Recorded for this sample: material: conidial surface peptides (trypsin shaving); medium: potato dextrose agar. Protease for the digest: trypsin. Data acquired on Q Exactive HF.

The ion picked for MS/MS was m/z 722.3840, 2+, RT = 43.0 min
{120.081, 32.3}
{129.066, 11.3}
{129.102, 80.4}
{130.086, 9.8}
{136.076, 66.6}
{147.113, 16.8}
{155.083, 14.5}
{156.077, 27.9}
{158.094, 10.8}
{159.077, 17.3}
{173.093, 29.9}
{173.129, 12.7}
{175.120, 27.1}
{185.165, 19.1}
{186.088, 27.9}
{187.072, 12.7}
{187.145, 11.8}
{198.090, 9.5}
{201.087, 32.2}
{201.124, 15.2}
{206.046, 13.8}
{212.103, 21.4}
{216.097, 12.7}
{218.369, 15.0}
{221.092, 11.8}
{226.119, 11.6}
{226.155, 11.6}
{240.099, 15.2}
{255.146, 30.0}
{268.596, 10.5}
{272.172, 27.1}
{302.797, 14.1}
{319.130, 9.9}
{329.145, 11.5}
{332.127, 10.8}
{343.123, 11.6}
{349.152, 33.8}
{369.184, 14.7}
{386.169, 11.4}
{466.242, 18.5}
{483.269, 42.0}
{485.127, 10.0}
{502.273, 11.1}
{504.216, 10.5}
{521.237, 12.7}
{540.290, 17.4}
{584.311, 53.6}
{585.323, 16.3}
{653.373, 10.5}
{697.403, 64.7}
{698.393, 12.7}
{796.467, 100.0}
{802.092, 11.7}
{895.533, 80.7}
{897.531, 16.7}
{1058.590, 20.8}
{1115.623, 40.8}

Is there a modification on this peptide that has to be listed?
No, nothing to report.

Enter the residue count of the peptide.
Peptide length = 13 residues.

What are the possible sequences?
  AEQGYVVITPNPR | 0.99

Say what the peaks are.
m/z 136.076: Imm-Y
m/z 158.094: y_1-NH3
m/z 173.093: a_2
m/z 175.120: y_1
m/z 186.088: internal QG
m/z 201.087: b_2
m/z 212.103: internal PN
m/z 221.092: internal GY
m/z 255.146: y_2-NH3
m/z 272.172: y_2
m/z 329.145: b_3
m/z 349.152: internal QGY
m/z 369.184: y_3-NH3
m/z 386.169: b_4
m/z 466.242: y_4-NH3
m/z 483.269: y_4
m/z 584.311: y_5
m/z 697.403: y_6
m/z 796.467: y_7
m/z 895.533: y_8
m/z 1058.590: y_9
m/z 1115.623: y_10

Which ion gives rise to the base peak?
Ion: y_7. m/z: 796.467. Corresponds to the last 7 residues (VITPNPR), charge 1+.

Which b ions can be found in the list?
b2, b3 and b4.

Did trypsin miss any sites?
Missed cleavages: none.